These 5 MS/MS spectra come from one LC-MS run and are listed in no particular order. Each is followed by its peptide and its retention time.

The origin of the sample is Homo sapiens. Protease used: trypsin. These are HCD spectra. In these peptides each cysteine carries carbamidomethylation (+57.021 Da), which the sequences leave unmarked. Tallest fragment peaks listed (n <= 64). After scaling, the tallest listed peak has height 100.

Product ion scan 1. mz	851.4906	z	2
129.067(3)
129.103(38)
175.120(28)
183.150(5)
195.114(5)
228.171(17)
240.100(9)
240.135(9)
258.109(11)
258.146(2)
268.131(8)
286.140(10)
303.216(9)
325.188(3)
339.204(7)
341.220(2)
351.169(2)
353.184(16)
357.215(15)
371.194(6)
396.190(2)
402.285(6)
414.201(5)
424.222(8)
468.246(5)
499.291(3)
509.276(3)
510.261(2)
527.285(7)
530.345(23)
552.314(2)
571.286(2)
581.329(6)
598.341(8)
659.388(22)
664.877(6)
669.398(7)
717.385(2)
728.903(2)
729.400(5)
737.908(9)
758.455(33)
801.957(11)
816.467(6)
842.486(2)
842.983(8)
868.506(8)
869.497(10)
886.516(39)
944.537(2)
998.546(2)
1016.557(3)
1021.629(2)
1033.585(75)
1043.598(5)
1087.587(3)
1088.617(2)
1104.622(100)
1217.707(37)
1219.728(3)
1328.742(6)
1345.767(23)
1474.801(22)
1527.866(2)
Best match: VKEQLAFQVEQVKR
Confidence: secure
Fragment ions: 175.120: y1 | 303.216: y2 | 402.285: y3 | 530.345: y4 | 659.388: y5 | 758.455: y6 | 886.516: y7 | 1033.585: y8 | 1104.622: y9 | 1217.707: y10 | 1345.767: y11 | 1474.801: y12 | 737.908: y12++ | 801.957: y13++ | 228.171: b2 | 357.215: b3 | 669.398: b6 | 816.467: b7 | 1043.598: b9 | 1527.866: b13 | 868.506: y7-H2O | 869.497: y7-NH3 | 1016.557: y8-NH3 | 1087.587: y9-NH3 | 1328.742: y11-NH3 | 664.877: y11-NH3++ | 728.903: y12-H2O++ | 729.400: y12-NH3++ | 339.204: b3-H2O | 468.246: b4-NH3 | 581.329: b5-NH3 | 842.486: parent-H2O++ | 842.983: parent-NH3++ | 240.100: internal-EQ-H2O | 240.135: internal-KE-H2O | 258.109: internal-EQ | 258.146: internal-KE | 353.184: internal-EQL-H2O | 371.194: internal-EQL | 499.291: internal-KEQL
Recorded at 35.7 min

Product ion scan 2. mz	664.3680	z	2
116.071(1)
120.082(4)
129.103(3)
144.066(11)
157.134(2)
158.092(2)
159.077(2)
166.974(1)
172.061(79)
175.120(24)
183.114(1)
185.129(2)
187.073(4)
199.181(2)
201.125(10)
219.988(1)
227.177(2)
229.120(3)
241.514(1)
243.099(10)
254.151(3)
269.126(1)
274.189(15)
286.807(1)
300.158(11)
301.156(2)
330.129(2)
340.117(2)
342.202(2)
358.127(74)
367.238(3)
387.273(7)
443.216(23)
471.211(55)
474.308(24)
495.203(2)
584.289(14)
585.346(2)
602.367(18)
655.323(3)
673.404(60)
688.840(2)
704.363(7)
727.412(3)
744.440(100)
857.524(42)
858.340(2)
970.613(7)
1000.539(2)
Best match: [Acetyl]-EADLLAAQSLVR
Confidence: secure
Fragment ions: 175.120: y1 | 274.189: y2 | 387.273: y3 | 474.308: y4 | 602.367: y5 | 673.404: y6 | 744.440: y7 | 857.524: y8 | 970.613: y9 | 172.061: b1 | 243.099: b2 | 358.127: b3 | 471.211: b4 | 158.092: y1-NH3 | 727.412: y7-NH3 | 340.117: b3-H2O | 144.066: a1 | 330.129: a3 | 443.216: a4 | 157.134: internal-LA-CO | 159.077: internal-AD-CO | 183.114: internal-SL-H2O | 185.129: internal-LA | 187.073: internal-AD | 199.181: internal-LL-CO | 201.125: internal-SL | 227.177: internal-LL | 229.120: internal-DL | 300.158: internal-ADL | 342.202: internal-DLL
Recorded at 54.4 min

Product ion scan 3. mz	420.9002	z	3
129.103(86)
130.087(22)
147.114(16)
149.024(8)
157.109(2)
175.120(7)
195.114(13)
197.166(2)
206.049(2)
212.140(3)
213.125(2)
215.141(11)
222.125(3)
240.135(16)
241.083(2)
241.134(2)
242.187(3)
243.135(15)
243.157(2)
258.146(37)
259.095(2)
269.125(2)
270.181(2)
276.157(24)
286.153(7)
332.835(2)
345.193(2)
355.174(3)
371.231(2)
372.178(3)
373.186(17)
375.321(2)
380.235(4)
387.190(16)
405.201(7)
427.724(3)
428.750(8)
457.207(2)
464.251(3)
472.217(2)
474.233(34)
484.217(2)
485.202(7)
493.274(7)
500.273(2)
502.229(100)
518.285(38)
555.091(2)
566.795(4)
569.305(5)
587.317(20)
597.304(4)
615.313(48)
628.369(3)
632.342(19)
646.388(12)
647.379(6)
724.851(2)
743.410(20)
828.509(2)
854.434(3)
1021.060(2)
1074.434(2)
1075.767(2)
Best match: RESELKLEEK
Confidence: secure
Fragment ions: 147.114: y1 | 276.157: y2 | 405.201: y3 | 518.285: y4 | 646.388: y5 | 380.235: y6++ | 286.153: b2 | 373.186: b3 | 502.229: b4 | 615.313: b5 | 743.410: b6 | 428.750: b7++ | 493.274: b8++ | 129.103: y1-H2O | 130.087: y1-NH3 | 258.146: y2-H2O | 387.190: y3-H2O | 500.273: y4-H2O | 628.369: y5-H2O | 371.231: y6-H2O++ | 269.125: b2-NH3 | 355.174: b3-H2O | 484.217: b4-H2O | 485.202: b4-NH3 | 597.304: b5-H2O | 345.193: a3 | 474.233: a4 | 587.317: a5 | 215.141: internal-EL-CO | 241.083: internal-EE-H2O | 242.187: internal-LK | 243.135: internal-EL | 259.095: internal-EE | 372.178: internal-LEE
Recorded at 23.6 min

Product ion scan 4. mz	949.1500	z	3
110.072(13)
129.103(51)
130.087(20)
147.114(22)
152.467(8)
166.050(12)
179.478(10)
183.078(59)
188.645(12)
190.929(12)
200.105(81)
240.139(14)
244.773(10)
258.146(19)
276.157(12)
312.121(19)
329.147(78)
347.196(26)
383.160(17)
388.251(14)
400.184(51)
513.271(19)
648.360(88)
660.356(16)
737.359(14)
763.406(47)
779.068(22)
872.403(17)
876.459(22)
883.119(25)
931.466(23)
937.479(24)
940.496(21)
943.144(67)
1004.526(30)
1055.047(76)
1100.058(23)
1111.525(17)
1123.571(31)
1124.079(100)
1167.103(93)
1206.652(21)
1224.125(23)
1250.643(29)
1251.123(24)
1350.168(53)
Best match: AQEALSHTEQSKSELSSRLDTLSAEK
Confidence: secure
Fragment ions: 147.114: y1 | 276.157: y2 | 347.196: y3 | 648.360: y6 | 1206.652: y11 | 660.356: y12++ | 1004.526: y18++ | 1055.047: y19++ | 1123.571: y20++ | 1167.103: y21++ | 200.105: b2 | 329.147: b3 | 400.184: b4 | 513.271: b5 | 737.359: b7 | 1350.168: b25++ | 129.103: y1-H2O | 130.087: y1-NH3 | 258.146: y2-H2O | 1250.643: y23-NH3++ | 183.078: b2-NH3 | 312.121: b3-NH3 | 383.160: b4-NH3 | 943.144: parent-H2O+++ | 110.072: immonium H
Recorded at 37.1 min

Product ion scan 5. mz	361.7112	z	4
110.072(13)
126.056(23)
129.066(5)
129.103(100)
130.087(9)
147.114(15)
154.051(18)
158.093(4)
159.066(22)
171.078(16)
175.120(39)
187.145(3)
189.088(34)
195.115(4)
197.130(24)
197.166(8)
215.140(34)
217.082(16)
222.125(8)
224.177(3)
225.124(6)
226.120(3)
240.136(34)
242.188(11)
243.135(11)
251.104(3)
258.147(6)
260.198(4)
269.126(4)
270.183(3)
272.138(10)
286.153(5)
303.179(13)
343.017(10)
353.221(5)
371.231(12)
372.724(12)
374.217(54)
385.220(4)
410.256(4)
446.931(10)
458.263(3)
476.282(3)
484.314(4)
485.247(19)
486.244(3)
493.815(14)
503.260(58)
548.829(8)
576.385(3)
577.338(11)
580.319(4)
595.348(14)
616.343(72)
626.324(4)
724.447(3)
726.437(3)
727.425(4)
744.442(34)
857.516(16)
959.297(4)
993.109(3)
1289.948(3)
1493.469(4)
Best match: SELEKIKLEAQR
Confidence: secure
Fragment ions: 175.120: y1 | 303.179: y2 | 374.217: y3 | 503.260: y4 | 616.343: y5 | 744.442: y6 | 372.724: y6++ | 217.082: b2 | 158.093: y1-NH3 | 286.153: y2-NH3 | 485.247: y4-H2O | 726.437: y6-H2O | 484.314: y8-H2O++ | 548.829: y9-H2O++ | 189.088: a2 | 215.140: internal-EL-CO | 225.124: internal-EL-H2O | 240.136: internal-EK-H2O | 242.188: internal-KI | 243.135: internal-EL | 258.147: internal-EK | 353.221: internal-LEK-H2O | 371.231: internal-LEK
Recorded at 32.9 min